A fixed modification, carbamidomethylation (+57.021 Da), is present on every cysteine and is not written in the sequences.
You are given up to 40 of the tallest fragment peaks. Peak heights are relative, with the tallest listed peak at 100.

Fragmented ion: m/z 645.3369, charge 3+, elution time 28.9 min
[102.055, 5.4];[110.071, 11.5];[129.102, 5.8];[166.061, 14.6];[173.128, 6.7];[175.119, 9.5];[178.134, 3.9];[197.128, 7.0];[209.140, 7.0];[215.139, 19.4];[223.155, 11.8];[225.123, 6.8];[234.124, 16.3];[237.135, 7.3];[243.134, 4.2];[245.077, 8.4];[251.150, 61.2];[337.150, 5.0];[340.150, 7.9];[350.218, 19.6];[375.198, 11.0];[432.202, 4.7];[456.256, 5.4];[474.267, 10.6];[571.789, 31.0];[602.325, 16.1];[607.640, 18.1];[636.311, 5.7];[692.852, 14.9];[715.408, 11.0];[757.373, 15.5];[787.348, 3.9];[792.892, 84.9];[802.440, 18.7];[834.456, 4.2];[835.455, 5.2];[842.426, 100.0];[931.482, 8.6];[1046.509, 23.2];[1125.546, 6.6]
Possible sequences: {"LHVAELEPQISERPCR": 0.99}
Formula: C82H136N26O26S; Mass error: +2.5 ppm; Bond coverage: 9 of 15; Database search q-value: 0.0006; Observed mass: 1932.989 Da
Assignments: 102.06 Imm-E | 110.07 Imm-H | 175.12 y1 | 209.14 HV-CO internal | 215.14 EL-CO internal | 223.16 a2 | 225.12 EL-H2O internal | 237.14 HV internal | 243.13 EL internal | 251.15 b2 | 350.22 b3 | 432.20 y3 | 571.79 y9^2 | 607.64 y15^3 | 636.31 y10^2 | 692.85 y11^2 | 757.37 y12^2 | 787.35 y6-NH3 | 792.89 y13^2 | 842.43 y14^2 | 1125.55 y9-NH3

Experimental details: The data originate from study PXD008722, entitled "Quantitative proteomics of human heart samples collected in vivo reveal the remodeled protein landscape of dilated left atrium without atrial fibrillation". This sample is of Homo sapiens origin. Experimental condition: material: right atrium biopsy; clinical group: mitral valve regurgitation; fraction: 8. Enzymatic digestion was performed using trypsin. The instrument in this experiment was Q Exactive; ions were fragmented by HCD.